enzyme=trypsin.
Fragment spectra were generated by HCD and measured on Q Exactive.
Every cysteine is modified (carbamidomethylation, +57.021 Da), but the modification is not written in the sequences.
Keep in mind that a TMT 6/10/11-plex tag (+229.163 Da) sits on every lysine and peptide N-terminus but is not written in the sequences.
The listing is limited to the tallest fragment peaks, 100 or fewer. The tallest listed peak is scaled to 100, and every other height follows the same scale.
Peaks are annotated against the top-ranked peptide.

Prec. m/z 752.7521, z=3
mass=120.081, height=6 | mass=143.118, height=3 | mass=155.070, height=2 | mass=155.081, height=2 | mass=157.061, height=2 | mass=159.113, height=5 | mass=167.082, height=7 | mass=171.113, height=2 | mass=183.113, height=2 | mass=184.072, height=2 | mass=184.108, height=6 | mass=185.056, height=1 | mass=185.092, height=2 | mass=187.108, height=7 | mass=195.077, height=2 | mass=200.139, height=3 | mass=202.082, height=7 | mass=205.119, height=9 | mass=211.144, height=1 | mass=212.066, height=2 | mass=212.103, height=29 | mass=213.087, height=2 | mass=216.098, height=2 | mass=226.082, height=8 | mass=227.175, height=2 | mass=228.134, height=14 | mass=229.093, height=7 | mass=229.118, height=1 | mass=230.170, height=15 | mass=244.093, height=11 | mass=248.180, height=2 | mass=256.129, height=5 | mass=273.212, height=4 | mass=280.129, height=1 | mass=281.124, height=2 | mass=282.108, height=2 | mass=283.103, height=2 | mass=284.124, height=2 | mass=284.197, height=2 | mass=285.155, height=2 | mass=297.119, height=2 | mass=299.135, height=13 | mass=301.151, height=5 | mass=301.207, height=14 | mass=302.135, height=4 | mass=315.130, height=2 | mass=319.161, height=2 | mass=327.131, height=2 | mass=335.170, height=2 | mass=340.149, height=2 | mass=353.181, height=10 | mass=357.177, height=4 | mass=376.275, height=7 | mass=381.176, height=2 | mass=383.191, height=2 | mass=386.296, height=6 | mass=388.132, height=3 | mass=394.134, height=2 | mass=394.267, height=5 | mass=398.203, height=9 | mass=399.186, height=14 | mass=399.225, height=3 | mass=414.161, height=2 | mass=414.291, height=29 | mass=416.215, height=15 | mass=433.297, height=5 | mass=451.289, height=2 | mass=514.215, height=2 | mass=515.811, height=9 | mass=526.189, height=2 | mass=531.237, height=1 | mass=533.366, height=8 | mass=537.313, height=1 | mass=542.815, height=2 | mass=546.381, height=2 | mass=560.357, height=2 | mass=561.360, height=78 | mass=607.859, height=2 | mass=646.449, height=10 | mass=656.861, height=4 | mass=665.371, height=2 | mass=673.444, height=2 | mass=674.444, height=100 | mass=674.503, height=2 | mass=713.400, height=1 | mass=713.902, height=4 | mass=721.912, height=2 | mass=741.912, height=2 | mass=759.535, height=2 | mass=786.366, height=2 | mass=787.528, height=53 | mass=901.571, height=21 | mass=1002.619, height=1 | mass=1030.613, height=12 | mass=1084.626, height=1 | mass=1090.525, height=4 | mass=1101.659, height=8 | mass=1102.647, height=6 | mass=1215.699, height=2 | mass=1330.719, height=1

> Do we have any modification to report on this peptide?
No.

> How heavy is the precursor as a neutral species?
Mass (neutral) 2255.234 Da, computed as (m/z − 1.00728) × 3.

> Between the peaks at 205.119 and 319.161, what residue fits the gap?
Taking the difference yields 114.042, in agreement with asparagine (N), residue mass 114.043.

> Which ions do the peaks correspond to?
* 120.081 = immonium F
* 143.118 = int. LG-CO
* 171.113 = int. LG
* 184.072 = int. NS-H2O
* 184.108 = int. PN-CO
* 185.092 = int. DP-CO
* 187.108 = y2-H2O
* 200.139 = int. LN-CO
* 202.082 = int. NS
* 205.119 = y2
* 212.103 = int. PN
* 213.087 = int. DP
* 216.098 = int. NE-CO
* 226.082 = int. NE-H2O
* 227.175 = int. IL
* 228.134 = int. LN
* 229.093 = int. NN
* 229.118 = int. LD
* 230.170 = cleaved tag
* 244.093 = int. NE
* 273.212 = a1
* 281.124 = int. PNS-H2O
* 284.197 = int. LGL
* 285.155 = int. NLG
* 297.119 = int. NEA-H2O
* 299.135 = int. PNS
* 301.151 = y3-H2O
* 301.207 = b1
* 302.135 = y3-NH3
* 315.130 = int. NEA
* 319.161 = y3
* 327.131 = int. DPN
* 357.177 = int. LNE
* 386.296 = a2
* 398.203 = y4-H2O
* 399.186 = y4-NH3
* 399.225 = int. GLLD
* 414.161 = int. DPNS
* 414.291 = b2
* 416.215 = y4
* 514.215 = y5-NH3
* 531.237 = y5
* 533.366 = a3
* 561.360 = b3
* 646.449 = a4
* 674.444 = b4
* 759.535 = a5
* 787.528 = b5
* 901.571 = b6
* 1002.619 = a7
* 1030.613 = b7
* 1084.626 = b8-NH3
* 1101.659 = b8
* 1215.699 = b9

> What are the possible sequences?
AIFILNEANNLGLLDPNSV, 99%